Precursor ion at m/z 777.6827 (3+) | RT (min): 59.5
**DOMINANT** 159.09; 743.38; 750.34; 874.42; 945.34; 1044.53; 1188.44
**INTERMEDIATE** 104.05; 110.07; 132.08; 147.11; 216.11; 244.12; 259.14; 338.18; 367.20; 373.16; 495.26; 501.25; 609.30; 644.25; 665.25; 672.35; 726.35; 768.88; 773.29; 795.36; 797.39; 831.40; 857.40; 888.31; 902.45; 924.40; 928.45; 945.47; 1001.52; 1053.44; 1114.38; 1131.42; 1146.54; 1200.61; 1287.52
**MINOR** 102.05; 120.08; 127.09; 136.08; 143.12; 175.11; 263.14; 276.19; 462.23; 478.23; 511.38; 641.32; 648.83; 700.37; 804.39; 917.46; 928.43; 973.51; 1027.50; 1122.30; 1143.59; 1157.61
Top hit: LSHYK[+43.0058]AMAVVGWGDEC[+45.9877]QGYK
Certainty: probable
Modifications: carbamylation on K5 and methylthio (MMTS) blocking on C16 | Molecular formula: C102H151N27O30S3 | Monoisotopic mass: 2330.0282 Da | Bonds covered: 16 of 19 | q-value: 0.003 | Protein match: Vitellogenin (EOD39_12989, A0A662YPP2) | Order not shown by the fragments: L1-H3, G18-Y19
Assigned peaks:
945.34	y8
1188.44	y10
159.09	imm(W)
1044.53	b9
874.42	b7
743.38	b6
1131.42	y9
1287.52	y11
888.31	y7
644.25	y5
773.29	y6
367.20	y3
104.05	imm(M)
857.40	b7-17
147.11	y1
672.35	b5
945.47	b8
110.07	imm(H)
1200.61	b11
495.26	y4
501.25	b4
338.18	b3
726.35	b6-17
1114.38	y9-17
928.43	b8-17
136.08	imm(Y)
102.05	imm(E)
1143.59	b10
478.23	y4-17
1027.50	b9-17

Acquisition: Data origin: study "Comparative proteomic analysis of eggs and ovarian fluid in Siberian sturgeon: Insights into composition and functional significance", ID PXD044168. This one is from Acipenser baerii. Digestion enzyme: trypsin. Source instrument: Orbitrap Exploris 480.